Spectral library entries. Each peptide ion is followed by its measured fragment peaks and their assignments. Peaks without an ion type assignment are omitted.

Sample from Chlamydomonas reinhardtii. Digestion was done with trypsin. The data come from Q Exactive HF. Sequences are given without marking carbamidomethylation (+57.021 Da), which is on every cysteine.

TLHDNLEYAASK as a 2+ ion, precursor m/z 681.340
ion 129.102: 12 y1-H2O
ion 147.113: 9 y1
ion 187.144: 10 a2
ion 234.144: 14 y2
ion 305.182: 12 y3
ion 352.197: 8 b3
ion 376.219: 10 y4
ion 467.222: 9 b4
ion 539.283: 18 y5
ion 581.272: 13 b5
ion 823.401: 66 b7
ion 1010.479: 55 y9
ion 1147.542: 100 y10
Match probability: 99%

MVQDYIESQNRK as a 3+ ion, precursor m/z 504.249
ion 129.102: 8 y1-H2O
ion 136.076: 7 imm(Y)
ion 203.121: 17 a2
ion 407.156: 7 internal QDY
ion 417.250: 13 y3
ion 545.313: 6 y4
ion 631.809: 20 y10-H2O(2+)
ion 632.341: 60 y5
ion 640.815: 7 y10(2+)
ion 744.367: 27 y6-NH3
ion 761.390: 100 y6
ion 874.472: 35 y7
ion 1037.529: 38 y8
ion 1135.530: 9 y9-NH3
ion 1152.567: 10 y9
Match probability: 99%

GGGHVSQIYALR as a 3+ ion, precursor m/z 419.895
ion 136.076: 9 imm(Y)
ion 175.119: 13 y1
ion 242.150: 4 internal QI
ion 271.176: 5 y2-NH3
ion 288.203: 6 y2
ion 309.131: 7 b4
ion 359.240: 31 y3
ion 380.204: 8 a5
ion 408.198: 16 b5
ion 477.221: 7 b6-H2O
ion 495.231: 9 b6
ion 522.303: 100 y4
ion 595.296: 7 a7
ion 605.279: 13 b7-H2O
ion 623.292: 57 b7
ion 635.388: 13 y5
ion 736.371: 7 b8
Match probability: 99%